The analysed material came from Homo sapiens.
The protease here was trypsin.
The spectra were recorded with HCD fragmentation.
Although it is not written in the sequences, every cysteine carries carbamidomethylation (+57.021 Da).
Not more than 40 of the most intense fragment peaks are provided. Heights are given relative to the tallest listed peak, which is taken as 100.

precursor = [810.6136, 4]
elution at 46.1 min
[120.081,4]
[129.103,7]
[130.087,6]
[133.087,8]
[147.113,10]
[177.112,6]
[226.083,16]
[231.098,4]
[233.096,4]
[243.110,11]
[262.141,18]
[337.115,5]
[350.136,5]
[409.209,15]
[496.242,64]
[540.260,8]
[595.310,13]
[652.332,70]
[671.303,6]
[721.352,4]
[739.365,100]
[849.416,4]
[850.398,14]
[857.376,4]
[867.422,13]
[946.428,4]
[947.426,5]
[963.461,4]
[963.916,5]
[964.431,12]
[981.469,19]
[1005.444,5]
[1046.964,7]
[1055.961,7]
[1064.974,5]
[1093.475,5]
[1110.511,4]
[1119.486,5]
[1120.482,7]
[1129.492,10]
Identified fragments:
y_1: 147.113
y_2: 262.141
y_3: 409.209
y_4: 496.242
y_5: 595.310
y_6: 652.332
y_7: 739.365
y_8: 867.422
y_9: 981.469
y_10: 1110.511
b_2: 233.096
b_5: 540.260
b_6: 671.303
b_7: 857.376
b_9: 1119.486
b_16^2: 963.916
b_18^2: 1064.974
b_19^2: 1129.492
y_1-H2O: 129.103
y_1-NH3: 130.087
y_7-H2O: 721.352
y_8-H2O: 849.416
y_8-NH3: 850.398
y_9-H2O: 963.461
y_9-NH3: 964.431
y_10-NH3: 1093.475
b_17-H2O^2: 1005.444
b_18-H2O^2: 1055.961
b_19-H2O^2: 1120.482
TE internal: 231.098
NQ internal: 243.110
SFD internal: 350.136
imm F: 120.081
ID: MTVAHMWFDNQIHEADTTENQSGVSFDK selected as M+1
Estimated probability: 0.90
Close rivals: nothing close
Formula: C139H204N38O48S2 | Theoretical neutral mass: 3237.4132 Da | Measured neutral mass: 3238.425 Da (M+1 peak) | Residues whose order the peaks leave open: M1-T2, V3-H5, F8-D9, N10-D16